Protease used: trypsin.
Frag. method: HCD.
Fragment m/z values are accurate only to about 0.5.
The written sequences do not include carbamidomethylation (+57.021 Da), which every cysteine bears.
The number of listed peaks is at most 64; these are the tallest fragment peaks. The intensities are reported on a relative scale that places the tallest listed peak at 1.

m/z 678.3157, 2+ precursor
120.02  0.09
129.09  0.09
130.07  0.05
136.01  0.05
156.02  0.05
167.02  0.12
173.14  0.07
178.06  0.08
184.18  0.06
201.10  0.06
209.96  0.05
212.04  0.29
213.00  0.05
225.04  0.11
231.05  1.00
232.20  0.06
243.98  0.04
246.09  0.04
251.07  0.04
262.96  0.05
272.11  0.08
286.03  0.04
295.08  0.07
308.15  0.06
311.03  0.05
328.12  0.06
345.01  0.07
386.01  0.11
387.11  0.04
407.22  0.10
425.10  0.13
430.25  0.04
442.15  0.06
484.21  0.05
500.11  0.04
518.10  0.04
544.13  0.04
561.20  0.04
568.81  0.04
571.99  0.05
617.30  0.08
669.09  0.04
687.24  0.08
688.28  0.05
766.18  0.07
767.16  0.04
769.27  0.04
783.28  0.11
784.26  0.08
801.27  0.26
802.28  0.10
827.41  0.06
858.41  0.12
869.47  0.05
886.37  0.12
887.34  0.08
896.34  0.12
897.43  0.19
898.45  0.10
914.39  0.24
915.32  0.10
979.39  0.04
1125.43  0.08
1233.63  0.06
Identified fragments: 120.02 imm. F; 225.04 b2; 231.05 y2; 308.15 b3-H2O; 328.12 y3-NH3; 345.01 y3; 407.22 b4-H2O; 425.10 b4 or y4-NH3; 442.15 y4; 544.13 a5; 687.24 b6; 688.28 b6 isotope; 766.18 y7-H2O; 783.28 b7-H2O; 801.27 b7; 802.28 b7 isotope; 886.37 a8; 896.34 b8-H2O; 897.43 b8-NH3; 898.45 b8-NH3 isotope; 914.39 b8; 915.32 b8 isotope; 1125.43 b10
Proposed sequence: HSTVFDNLPNPD
Probability correct: 99%
Lower-ranked matches: none in contention
Error: +1.1 ppm | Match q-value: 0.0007 | Precursor neutral mass: 1354.617 Da | Termini: one end was not made by the enzyme